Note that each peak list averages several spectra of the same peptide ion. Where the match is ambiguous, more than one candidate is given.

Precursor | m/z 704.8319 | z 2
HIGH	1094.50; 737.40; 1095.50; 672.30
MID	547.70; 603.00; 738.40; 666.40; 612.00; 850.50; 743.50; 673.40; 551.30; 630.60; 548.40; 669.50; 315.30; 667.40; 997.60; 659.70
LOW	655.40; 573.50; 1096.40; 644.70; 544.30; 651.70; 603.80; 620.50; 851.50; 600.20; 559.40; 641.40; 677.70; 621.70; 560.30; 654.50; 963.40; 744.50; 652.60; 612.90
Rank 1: DAQPFIADWM[Oxidation]AK
How sure: confident
Modified residues: oxidation on M10 | Calculated mass: 1407.6493 Da
Explained peaks: b3 (315.30); y9++ (547.70); y4 (551.30); b5 (559.40); y10-H2O++ (603.00); y10++ (612.00); b6-H2O (654.50); b6-NH3 (655.40); y5 (666.40); y5 iso1 (667.40); b6 (672.30); b6 iso1 (673.40); y6 (737.40); y6 iso1 (738.40); b7 (743.50); b7 iso1 (744.50); y7 (850.50); y7 iso1 (851.50); y8 (997.60); y9 (1094.50); y9 iso1 (1095.50)

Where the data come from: The sample derives from Escherichia coli. Fragmentation was done with CID. Fragments were measured at unit resolution, so match them within 0.5 m/z.